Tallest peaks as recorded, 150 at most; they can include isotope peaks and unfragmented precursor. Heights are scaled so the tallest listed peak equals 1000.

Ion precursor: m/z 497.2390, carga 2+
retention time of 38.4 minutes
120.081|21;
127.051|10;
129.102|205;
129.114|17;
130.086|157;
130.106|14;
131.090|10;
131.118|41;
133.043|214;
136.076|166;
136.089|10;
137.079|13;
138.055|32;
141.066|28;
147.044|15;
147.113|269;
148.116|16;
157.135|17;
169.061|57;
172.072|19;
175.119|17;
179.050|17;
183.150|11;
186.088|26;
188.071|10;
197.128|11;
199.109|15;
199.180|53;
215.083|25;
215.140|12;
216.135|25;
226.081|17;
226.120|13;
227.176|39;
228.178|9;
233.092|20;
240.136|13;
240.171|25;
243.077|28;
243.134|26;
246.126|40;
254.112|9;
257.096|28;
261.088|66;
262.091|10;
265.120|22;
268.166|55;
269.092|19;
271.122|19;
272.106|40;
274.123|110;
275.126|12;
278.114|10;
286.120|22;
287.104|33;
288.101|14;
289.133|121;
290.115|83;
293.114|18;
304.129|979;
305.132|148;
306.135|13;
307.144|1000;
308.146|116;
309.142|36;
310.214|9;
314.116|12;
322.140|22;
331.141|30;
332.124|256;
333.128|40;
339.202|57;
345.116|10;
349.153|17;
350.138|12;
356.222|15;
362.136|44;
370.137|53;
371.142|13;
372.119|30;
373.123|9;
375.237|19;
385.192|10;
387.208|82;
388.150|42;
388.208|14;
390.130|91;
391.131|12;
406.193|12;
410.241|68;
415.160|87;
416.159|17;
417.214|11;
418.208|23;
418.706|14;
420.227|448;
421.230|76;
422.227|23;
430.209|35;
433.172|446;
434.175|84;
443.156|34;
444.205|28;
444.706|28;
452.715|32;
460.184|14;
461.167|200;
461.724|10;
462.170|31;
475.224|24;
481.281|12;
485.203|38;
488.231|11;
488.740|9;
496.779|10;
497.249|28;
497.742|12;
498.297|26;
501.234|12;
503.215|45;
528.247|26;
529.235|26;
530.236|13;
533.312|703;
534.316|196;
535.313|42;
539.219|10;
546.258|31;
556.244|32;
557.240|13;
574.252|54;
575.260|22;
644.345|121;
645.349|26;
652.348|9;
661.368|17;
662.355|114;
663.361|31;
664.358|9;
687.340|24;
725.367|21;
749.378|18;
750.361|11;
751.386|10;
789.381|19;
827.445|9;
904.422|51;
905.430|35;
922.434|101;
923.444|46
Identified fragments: y1 147.113 | y2 307.144 | y3 420.227 | y4 533.312 | y5 662.355 | y7 922.434 | y7 2+ 461.724 | b2 169.061 | b3 332.124 | b4 461.167 | b5 574.252 | b6 687.340 | y1-H2O 129.102 | y1-NH3 130.086 | y2-H2O 289.133 | y2-NH3 290.115 | y5-H2O 644.345 | y7-H2O 904.422 | y7-H2O 2+ 452.715 | b3-H2O 314.116 | b4-H2O 443.156 | b5-H2O 556.244 | a2 141.066 | a3 304.129 | a4 433.172 | a5 546.258 | precursor-H2O 2+ 488.231 | int. LL-CO 199.180 | int. EL-CO 215.140 | int. LL 227.176 | int. N[Ammonia-loss]Y-CO 233.092 | int. EL 243.134 | int. LC[Carbamidomethyl]-CO 246.126 | int. N[Ammonia-loss]Y 261.088 | int. YE-CO 265.120 | int. LC[Carbamidomethyl] 274.123 | int. YE 293.114 | int. N[Ammonia-loss]YE-H2O 372.119 | int. LLC[Carbamidomethyl] 387.208 | int. N[Ammonia-loss]YE 390.130 | int. N[Ammonia-loss]YEL 503.215 | imm(C(cam)) 133.043 | imm(Y) 136.076 | y1-H2O isotope 130.106 | y1-NH3 isotope 131.090 | imm(Y) isotope 137.079 | y1 isotope 148.116 | int. LL isotope 228.178 | int. N[Ammonia-loss]Y isotope 262.091 | int. LC[Carbamidomethyl] isotope 275.126 | a3 isotope 305.132 | a3 2nd isotope 306.135 | y2 isotope 308.146 | b3 isotope 333.128 | int. N[Ammonia-loss]YE-H2O isotope 373.123 | int. LLC[Carbamidomethyl] isotope 388.208 | int. N[Ammonia-loss]YE isotope 391.131 | y3 isotope 421.230 | a4 isotope 434.175 | b4 isotope 462.170 | y4 isotope 534.316 | b5 isotope 575.260 | y5-H2O isotope 645.349 | y5 isotope 663.361 | y5 2nd isotope 664.358 | y7-H2O isotope 905.430 | y7 isotope 923.444
Best match: AN[Ammonia-loss]YELLC[Carbamidomethyl]K - moderate
Measured neutral mass: 992.463 Da

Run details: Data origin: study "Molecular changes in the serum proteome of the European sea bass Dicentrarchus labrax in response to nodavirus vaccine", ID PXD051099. The sample derives from Dicentrarchus labrax. The sample: material: blood serum. Digest: trypsin. Analysis was carried out on Orbitrap Exploris 480.